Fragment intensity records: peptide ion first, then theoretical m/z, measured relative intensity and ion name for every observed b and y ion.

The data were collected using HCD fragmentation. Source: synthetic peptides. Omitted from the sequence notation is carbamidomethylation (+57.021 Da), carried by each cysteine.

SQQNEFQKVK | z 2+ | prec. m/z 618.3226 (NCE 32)
147.113	514	y1
216.098	999	b2
246.181	319	y2
344.156	169	b3
374.276	256	y3
458.199	61	b4
502.335	124	y4
510.777	210	y8 2+
545.270	11	b9 2+
574.807	89	y9 2+
587.242	120	b5
649.403	299	y5
734.310	57	b6
778.446	180	y6
862.369	55	b7
892.489	569	y7
990.464	22	b8
1020.547	585	y8
1089.532	130	b9

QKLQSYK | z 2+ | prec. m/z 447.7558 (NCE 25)
147.113	885	y1
263.137	20	y4 2+
310.176	214	y2
370.245	81	b3
383.727	134	y6 2+
397.208	583	y3
498.303	24	b4
525.267	375	y4
638.351	999	y5
748.399	67	b6
766.446	146	y6

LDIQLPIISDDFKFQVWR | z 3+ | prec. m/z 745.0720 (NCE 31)
175.119	38	y1
229.118	174	b2
342.202	105	b3
361.198	44	y2
432.248	4	y6 2+
460.267	36	y3
470.261	189	b4
505.782	21	y7 2+
563.296	9	y8 2+
583.345	65	b5
588.325	51	y4
620.809	11	y9 2+
664.325	79	y10 2+
720.867	209	y11 2+
735.394	99	y5
777.409	55	y12 2+
793.482	5	b7
825.936	999	y13 2+
863.489	52	y6
882.478	267	y14 2+
946.507	46	y15 2+
1003.049	18	y16 2+
1010.557	65	y7
1060.562	16	y17 2+
1125.584	51	y8
1240.611	40	y9
1327.643	150	y10
1440.727	53	y11
1553.811	12	y12
1650.864	20	y13

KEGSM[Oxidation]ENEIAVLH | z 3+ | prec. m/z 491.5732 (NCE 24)
156.077	260	y1
220.137	25	y4 2+
258.145	12	b2
269.161	183	y2
275.121	14	b5 2+
276.679	89	y5 2+
315.166	13	b3
339.642	42	b6 2+
341.200	12	y6 2+
368.229	159	y3
396.663	119	b7 2+
398.222	13	y7 2+
402.198	43	b4
439.266	999	y4
461.185	374	b8 2+
517.727	22	b9 2+
549.234	91	b5
552.350	393	y5
553.245	14	b10 2+
678.276	125	b6
681.393	126	y6
792.319	105	b7
795.436	33	y7
921.362	276	b8

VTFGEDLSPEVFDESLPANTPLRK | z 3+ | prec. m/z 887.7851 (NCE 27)
147.113	12	y1
201.123	304	b2
303.214	14	y2
348.192	13	b3
405.213	55	b4
448.769	248	y8 2+
505.311	22	y9 2+
513.351	128	y4
534.256	108	b5
548.827	28	y10 2+
613.349	34	y11 2+
614.398	63	y5
649.283	135	b6
670.862	22	y12 2+
728.441	56	y6
744.396	90	y13 2+
762.367	48	b7
793.930	64	y14 2+
799.478	39	y7
849.399	72	b8
858.452	36	y15 2+
896.531	804	y8
906.978	999	y16 2+
950.494	805	y17 2+
1007.036	320	y18 2+
1009.615	54	y9
1064.550	460	y19 2+
1075.494	39	b10
1096.647	96	y10
1129.071	159	y20 2+
1157.582	686	y21 2+
1174.563	44	b11
1225.690	95	y11
1231.116	469	y22 2+
1281.640	63	y23 2+
1321.631	21	b12
1340.717	72	y12
1487.785	86	y13
1586.854	18	y14
1812.949	44	y16
1899.981	11	y17

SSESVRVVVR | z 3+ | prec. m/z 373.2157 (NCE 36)
175.071	160	b2
175.119	999	y1
274.187	151	y2
304.114	71	b3
314.716	96	y5 2+
364.250	128	y6 2+
373.256	337	y3
407.767	706	y7 2+
472.288	337	y8 2+
472.324	358	y4
515.804	579	y9 2+

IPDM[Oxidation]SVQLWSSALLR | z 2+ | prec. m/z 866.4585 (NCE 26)
175.119	122	y1
211.144	67	b2
288.203	49	y2
326.171	52	b3
401.287	42	y3
472.324	45	y4
473.206	70	b4
559.356	85	y5
560.238	52	b5
646.388	292	y6
659.307	114	b6
703.877	22	y12 2+
787.365	152	b7
809.917	999	y14 2+
832.468	430	y7
900.450	78	b8
945.552	268	y8
1073.610	450	y9
1086.529	65	b9
1172.679	118	y10
1259.711	148	y11
1406.746	37	y12
1444.714	27	b13
1521.773	104	y13
1618.826	19	y14

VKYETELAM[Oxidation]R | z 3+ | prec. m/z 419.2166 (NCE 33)
175.119	358	y1
197.099	67	y3 2+
228.171	106	b2
253.641	65	y4 2+
311.166	16	b5 2+
322.154	249	y2
375.687	11	b6 2+
391.234	53	b3
393.191	999	y3
506.276	525	y4
520.277	52	b4
578.787	36	y9 2+
621.324	51	b5
635.318	87	y5
736.366	46	y6
750.367	84	b6
865.408	25	y7
1028.472	20	y8

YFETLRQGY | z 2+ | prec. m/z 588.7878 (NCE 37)
182.081	59	y1
239.103	24	y2
311.139	103	b2
367.161	31	y3
440.182	14	b3
523.262	124	y4
636.346	151	y5
737.394	552	y6
810.414	24	b6
866.437	999	y7
995.495	35	b8
1013.505	333	y8

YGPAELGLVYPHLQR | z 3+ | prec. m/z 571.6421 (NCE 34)
175.119	59	y1
221.092	66	b2
277.164	151	y4 2+
303.178	57	y2
318.145	43	b3
325.690	279	y5 2+
389.182	22	b4
407.222	110	y6 2+
416.262	117	y3
456.756	41	y7 2+
513.298	29	y8 2+
518.225	26	b5
541.809	94	y9 2+
553.320	161	y4
598.351	83	y10 2+
631.309	10	b6
650.373	999	y5
662.872	42	y11 2+
688.330	24	b7
698.391	39	y12 2+
746.917	12	y13 2+
775.428	14	y14 2+
801.414	29	b8
813.437	486	y6
900.483	16	b9
912.505	243	y7
1025.589	41	y8
1082.611	185	y9
1195.695	48	y10
1324.737	16	y11
1395.774	10	y12

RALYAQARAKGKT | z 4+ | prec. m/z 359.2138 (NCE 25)
120.066	16	y1
228.146	275	b2
248.160	26	y2
287.175	23	y8 3+
288.169	20	b5 2+
305.182	45	y3
310.854	55	y9 3+
341.230	999	b3
365.209	67	y10 3+
366.230	206	y7 2+
430.259	530	y8 2+
438.930	28	b12 3+
465.778	911	y9 2+
504.293	438	b4
547.309	282	y10 2+
575.330	95	b5
731.452	26	y7

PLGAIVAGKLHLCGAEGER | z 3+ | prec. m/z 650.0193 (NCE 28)
175.119	80	y1
211.144	273	b2
268.166	152	b3
339.203	292	b4
361.183	38	y3
446.203	39	y8 2+
452.287	219	b5
514.733	34	y9 2+
529.329	34	b11 2+
551.355	84	b6
571.275	65	y10 2+
585.872	51	b12 2+
635.322	48	y11 2+
663.833	222	y12 2+
699.351	485	y13 2+
748.886	695	y14 2+
778.315	93	y7
805.428	357	y15 2+
840.946	113	y16 2+
869.457	999	y17 2+
891.399	92	y8
925.999	257	y18 2+
1028.458	74	y9
1141.542	54	y10

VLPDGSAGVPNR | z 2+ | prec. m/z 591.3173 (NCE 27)
175.119	7	y1
213.160	64	b2
386.215	105	y3
485.241	999	y10 2+
541.783	49	y11 2+
542.305	94	y5
613.342	53	y6
697.352	5	b8
700.374	23	y7
757.395	104	y8
796.420	5	b9
872.422	75	y9
969.475	276	y10

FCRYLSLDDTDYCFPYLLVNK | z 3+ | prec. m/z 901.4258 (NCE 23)
147.113	40	y1
261.156	301	y2
308.106	55	b2
360.224	230	y3
423.758	216	y7 2+
464.207	24	b3
470.739	10	b7 2+
473.308	205	y4
497.292	111	y8 2+
528.253	45	b8 2+
577.307	61	y9 2+
585.766	81	b9 2+
586.392	104	y5
627.271	52	b4
636.290	84	b10 2+
658.839	70	y10 2+
693.803	325	b11 2+
740.355	209	b5
749.456	66	y6
775.335	114	b12 2+
827.387	75	b6
846.508	999	y7
855.350	97	b13 2+
928.885	60	b14 2+
940.471	132	b7
977.411	16	b15 2+
993.577	500	y8
1055.498	91	b8
1058.943	43	b16 2+
1115.485	56	b17 2+
1153.607	392	y9
1170.525	94	b9
1172.027	22	b18 2+
1198.086	14	y19 2+
1221.561	26	b19 2+
1271.573	60	b10
1316.671	130	y10
1386.599	211	b11
1431.698	84	y11
1549.663	87	b12
1709.693	36	b13
1762.799	13	y14
1856.762	61	b14